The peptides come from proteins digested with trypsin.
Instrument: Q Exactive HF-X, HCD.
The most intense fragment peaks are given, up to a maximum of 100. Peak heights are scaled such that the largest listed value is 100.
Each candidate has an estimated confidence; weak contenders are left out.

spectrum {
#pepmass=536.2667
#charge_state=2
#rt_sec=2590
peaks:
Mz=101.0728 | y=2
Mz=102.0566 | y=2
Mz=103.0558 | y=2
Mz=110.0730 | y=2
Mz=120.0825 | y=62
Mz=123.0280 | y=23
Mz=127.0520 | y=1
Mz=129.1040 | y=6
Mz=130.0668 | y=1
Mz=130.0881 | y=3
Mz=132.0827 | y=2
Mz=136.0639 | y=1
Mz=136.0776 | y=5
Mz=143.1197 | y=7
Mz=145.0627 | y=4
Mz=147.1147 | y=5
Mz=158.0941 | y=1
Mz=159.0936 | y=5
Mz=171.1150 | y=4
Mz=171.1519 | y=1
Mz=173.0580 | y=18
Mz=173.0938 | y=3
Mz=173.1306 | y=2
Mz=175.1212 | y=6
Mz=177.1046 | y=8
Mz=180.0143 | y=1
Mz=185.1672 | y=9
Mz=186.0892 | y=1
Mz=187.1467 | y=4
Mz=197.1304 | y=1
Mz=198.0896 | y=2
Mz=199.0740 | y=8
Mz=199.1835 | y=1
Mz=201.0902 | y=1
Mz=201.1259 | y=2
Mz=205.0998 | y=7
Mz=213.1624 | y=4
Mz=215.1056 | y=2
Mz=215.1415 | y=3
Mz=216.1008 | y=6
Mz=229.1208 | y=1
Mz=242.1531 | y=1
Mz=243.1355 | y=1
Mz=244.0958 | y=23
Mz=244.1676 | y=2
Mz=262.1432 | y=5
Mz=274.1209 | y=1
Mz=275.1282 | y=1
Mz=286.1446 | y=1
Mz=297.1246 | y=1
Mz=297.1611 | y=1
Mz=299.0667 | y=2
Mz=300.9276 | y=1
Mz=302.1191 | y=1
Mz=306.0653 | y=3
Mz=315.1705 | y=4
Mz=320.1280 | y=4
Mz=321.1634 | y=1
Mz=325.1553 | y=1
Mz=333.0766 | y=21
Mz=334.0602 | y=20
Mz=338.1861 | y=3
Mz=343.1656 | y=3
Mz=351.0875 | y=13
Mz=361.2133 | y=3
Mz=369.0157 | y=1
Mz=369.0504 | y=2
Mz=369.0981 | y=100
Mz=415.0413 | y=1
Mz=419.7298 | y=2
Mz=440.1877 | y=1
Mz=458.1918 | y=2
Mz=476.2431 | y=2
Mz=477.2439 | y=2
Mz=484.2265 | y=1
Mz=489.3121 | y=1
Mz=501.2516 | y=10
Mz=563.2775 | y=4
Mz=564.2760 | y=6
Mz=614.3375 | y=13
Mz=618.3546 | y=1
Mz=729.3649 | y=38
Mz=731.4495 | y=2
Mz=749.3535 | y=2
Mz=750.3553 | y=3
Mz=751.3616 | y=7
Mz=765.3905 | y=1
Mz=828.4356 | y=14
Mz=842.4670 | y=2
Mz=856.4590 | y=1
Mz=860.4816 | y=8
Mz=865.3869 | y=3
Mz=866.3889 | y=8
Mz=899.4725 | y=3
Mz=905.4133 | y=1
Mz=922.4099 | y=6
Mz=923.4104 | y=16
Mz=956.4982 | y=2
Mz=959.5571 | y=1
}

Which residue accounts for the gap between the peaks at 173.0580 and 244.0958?
The step is 71.0378; alanine (A) has residue mass 71.0371 and matches it.

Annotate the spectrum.
  175.12 y1
  338.19 y2
  501.25 y3
  614.34 y4
  729.36 y5
  828.44 y6
  899.47 y7
  956.50 y8
  173.06 b2
  244.10 b3
  343.17 b4
  458.19 b5
  158.09 y1-NH3
  321.16 y2-NH3
  484.23 y3-NH3
  325.16 b4-H2O
  440.19 b5-H2O
  145.06 a2
  216.10 a3
  315.17 a4
  286.14 internal-AVD
  136.08 imm Y

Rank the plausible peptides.
N[+0.9840]GAVDIYYR, almost certain, 99%

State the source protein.
Ribonuclease 3 (rnc, A0AB35FYD2, Leuconostoc gelidum), residues 174 to 182 (shared; other genes: 1).

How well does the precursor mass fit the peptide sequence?
Error in ppm: +14.5 (calculated m/z 536.2589).